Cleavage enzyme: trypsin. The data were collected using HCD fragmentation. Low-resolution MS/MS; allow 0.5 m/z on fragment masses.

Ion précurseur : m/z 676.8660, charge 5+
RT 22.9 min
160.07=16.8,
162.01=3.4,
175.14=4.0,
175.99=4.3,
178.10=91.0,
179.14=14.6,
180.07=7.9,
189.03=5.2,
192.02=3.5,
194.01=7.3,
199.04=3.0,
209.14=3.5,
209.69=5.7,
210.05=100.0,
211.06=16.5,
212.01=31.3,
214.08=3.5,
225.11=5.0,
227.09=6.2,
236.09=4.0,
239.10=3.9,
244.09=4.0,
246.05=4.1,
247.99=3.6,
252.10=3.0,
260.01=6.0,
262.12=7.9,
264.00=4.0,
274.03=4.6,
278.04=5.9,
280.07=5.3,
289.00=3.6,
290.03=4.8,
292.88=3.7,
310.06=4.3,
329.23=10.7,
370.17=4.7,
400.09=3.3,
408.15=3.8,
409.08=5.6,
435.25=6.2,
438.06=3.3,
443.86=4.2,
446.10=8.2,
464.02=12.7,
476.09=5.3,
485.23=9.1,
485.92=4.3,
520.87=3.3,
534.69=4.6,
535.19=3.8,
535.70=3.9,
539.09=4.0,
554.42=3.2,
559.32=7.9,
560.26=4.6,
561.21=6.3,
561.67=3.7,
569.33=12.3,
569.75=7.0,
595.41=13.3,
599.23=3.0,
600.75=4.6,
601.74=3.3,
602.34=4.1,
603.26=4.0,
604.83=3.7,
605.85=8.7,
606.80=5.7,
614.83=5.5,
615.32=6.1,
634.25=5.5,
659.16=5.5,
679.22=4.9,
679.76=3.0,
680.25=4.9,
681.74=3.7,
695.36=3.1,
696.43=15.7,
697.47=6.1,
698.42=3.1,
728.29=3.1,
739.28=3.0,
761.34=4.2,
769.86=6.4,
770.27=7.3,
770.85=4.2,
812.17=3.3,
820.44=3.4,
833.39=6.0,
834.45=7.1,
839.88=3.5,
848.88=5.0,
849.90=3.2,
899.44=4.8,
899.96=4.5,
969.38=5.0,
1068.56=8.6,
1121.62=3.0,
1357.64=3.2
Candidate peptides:
1) C(+57.02)SC(+57.02)HGHTEVC(+57.02)EPETGTC(+57.02)QEC(+57.02)QHHTEGPR - 99%
Modified residues: carbamidomethylation on C1, carbamidomethylation on C3, carbamidomethylation on C10, carbamidomethylation on C17 and carbamidomethylation on C20
Molecular formula: C130H198N46O51S5
Calculated monoisotopic mass: 3379.2918 Da
Explained intensity: 13%
Bond coverage: 12 of 27
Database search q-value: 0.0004
Residues whose order the peaks leave open: C1-S2, H4-G5, T7-E8, V9-E11, P12-E13, T14-Q21, T24-E25, G26-P27
Fragment assignments:
m/z 696.43: y6
m/z 329.23: y3
m/z 485.23: b8²⁺
m/z 605.85: b10-H2O²⁺
m/z 559.32: y5
m/z 697.47: y6 isotope
m/z 833.39: y7
m/z 969.38: b8
m/z 899.44: y15²⁺
m/z 602.34: b5
m/z 175.14: y1
m/z 408.15: b3
m/z 247.99: b2
m/z 1357.64: b11
m/z 739.28: b6